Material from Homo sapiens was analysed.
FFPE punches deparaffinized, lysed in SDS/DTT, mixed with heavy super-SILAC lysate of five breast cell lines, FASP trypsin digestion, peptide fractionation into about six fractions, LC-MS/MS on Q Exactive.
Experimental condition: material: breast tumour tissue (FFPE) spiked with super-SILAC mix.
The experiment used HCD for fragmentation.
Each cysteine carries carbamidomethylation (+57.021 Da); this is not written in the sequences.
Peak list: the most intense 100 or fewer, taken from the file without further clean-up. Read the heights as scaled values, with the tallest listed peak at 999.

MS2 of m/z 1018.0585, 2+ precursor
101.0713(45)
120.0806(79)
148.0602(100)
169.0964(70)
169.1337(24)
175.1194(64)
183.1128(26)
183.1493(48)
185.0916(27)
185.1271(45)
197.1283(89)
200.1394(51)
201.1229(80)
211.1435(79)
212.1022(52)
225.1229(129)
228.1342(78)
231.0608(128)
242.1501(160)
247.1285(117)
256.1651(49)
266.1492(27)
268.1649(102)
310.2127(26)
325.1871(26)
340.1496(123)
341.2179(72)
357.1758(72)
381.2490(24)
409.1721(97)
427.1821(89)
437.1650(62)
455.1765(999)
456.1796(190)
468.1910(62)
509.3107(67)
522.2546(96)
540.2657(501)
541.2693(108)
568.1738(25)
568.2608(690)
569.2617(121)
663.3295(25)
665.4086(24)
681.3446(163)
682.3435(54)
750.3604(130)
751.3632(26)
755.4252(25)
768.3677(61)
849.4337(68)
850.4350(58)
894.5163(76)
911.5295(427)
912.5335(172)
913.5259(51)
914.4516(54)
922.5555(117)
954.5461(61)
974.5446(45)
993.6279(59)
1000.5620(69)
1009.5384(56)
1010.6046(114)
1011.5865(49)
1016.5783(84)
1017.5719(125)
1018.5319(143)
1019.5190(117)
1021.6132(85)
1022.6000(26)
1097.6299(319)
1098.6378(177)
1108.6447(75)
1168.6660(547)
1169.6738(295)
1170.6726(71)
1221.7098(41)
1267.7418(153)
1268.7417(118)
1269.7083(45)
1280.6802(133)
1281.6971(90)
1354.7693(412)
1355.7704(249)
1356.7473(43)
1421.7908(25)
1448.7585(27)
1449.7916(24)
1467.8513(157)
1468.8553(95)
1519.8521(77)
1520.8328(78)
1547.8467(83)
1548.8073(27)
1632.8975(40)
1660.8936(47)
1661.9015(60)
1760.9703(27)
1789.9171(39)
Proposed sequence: [Gln->pyro-Glu]-QIDDILSVASVRPAVLQVE
Confidence: firm
Mods: cyclisation to pyroglutamate on the N-terminus; Monoisotopic mass: 2034.0997 Da; Share of listed intensity explained: 75%; Source protein: Aldo-keto reductase family 1 member A1 (AKR1A1, P14550); Position in protein: 168-186; Protein's organism: Homo sapiens
Annotated peaks: 148.0602 -> y1, 247.1285 -> y2, 755.4252 -> y7, 911.5295 -> y8, 1010.6046 -> y9, 1097.6299 -> y10, 1168.6660 -> y11, 1267.7418 -> y12, 1354.7693 -> y13, 1467.8513 -> y14, 225.1229 -> b2, 340.1496 -> b3, 455.1765 -> b4, 568.2608 -> b5, 681.3446 -> b6, 1280.6802 -> b12, 1547.8467 -> b15, 357.1758 -> y3-H2O, 437.1650 -> b4-H2O, 663.3295 -> b6-H2O, 750.3604 -> b7-H2O, 849.4337 -> b8-H2O, 197.1283 -> a2, 427.1821 -> a4, 540.2657 -> a5, 1519.8521 -> a15, 1009.5384 -> p-NH3++, 169.0964 -> int PA, 183.1128 -> int LS-H2O, 200.1394 -> int QV-CO, 201.1229 -> int LS, 228.1342 -> int QV, 231.0608 -> int DD, 242.1501 -> int LQ, 268.1649 -> int PAV, 341.2179 -> int VLQ, 381.2490 -> int PAVL, 509.3107 -> int PAVLQ, 101.0713 -> immonium Q, 456.1796 -> b4 iso1, 541.2693 -> a5 iso1, 569.2617 -> b5 iso1, 682.3435 -> b6 iso1, 751.3632 -> b7-H2O iso1, 850.4350 -> b8-H2O iso1, 912.5335 -> y8 iso1, 1098.6378 -> y10 iso1, 1169.6738 -> y11 iso1, 1170.6726 -> y11 iso2, 1268.7417 -> y12 iso1, 1355.7704 -> y13 iso1, 1468.8553 -> y14 iso1